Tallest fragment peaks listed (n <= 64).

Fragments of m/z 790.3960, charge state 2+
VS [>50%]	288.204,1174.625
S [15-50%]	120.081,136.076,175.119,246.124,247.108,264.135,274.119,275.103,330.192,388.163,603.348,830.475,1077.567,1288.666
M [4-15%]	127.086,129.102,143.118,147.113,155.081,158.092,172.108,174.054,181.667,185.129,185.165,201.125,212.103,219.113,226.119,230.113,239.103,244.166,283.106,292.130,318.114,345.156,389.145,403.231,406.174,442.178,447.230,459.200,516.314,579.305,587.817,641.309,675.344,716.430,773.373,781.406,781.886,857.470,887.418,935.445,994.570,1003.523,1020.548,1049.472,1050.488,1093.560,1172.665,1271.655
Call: QYNPGW(kyn)NLSIDLR
Assignment confidence: probable, 90%
Alternatives: none in contention
Share of listed intensity explained: 66%
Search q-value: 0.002
Protein's organism: Mycobacterium tuberculosis
Ion assignments: y1 = 175.119, y2 = 288.204, y3 = 403.231, y4 = 516.314, y5 = 603.348, y6 = 716.430, y7 = 830.475, y8 = 1020.548, y9 = 1077.567, y10 = 1174.625, y10 2+ = 587.817, y11 = 1288.666, b2 = 292.130, b3 = 406.174, y1-NH3 = 158.092, y8-NH3 = 1003.523, y10-NH3 2+ = 579.305, b2-H2O = 274.119, b2-NH3 = 275.103, b3-H2O = 388.163, b3-NH3 = 389.145, a2 = 264.135, p-NH3 2+ = 781.886, PG-CO internal = 127.086, PG internal = 155.081, LS internal = 201.125, NP internal = 212.103, PGW(kyn) internal = 345.156, NPGW(kyn) internal = 459.200, imm. Y = 136.076

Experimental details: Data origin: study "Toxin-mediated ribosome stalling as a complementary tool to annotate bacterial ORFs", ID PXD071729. Taxonomy: Mycobacterium tuberculosis H37Rv. The protein sample was treated with trypsin for digestion. Instrument | Orbitrap Eclipse.